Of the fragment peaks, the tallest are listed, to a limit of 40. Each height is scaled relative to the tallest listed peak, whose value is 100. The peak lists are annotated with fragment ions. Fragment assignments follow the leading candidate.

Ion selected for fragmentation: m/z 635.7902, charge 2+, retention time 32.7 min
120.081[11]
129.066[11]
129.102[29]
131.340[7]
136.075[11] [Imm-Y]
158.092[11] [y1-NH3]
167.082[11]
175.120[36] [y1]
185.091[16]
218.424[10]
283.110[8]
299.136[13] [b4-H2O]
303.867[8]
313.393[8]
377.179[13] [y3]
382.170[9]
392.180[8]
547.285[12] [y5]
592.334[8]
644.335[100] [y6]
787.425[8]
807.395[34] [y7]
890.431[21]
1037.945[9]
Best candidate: GGTTM(+15.99)YPGISDR 0.90
Mods: oxidation on M5 | Theoretical neutral mass: 1269.5660 Da | Error: -0.1 ppm | Matched intensity: 56% | Backbone bonds with an ion: 5 of 11 | Specificity: one end was not made by the enzyme | Stretches of unproven order: G1-M5, G8-I9, S10-D11

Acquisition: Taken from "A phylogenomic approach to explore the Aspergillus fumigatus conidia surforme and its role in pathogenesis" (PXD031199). Conditions of this sample: material: conidial surface peptides (trypsin shaving); medium: potato dextrose agar. Protein cleavage by trypsin. Instrument of acquisition: Q Exactive HF.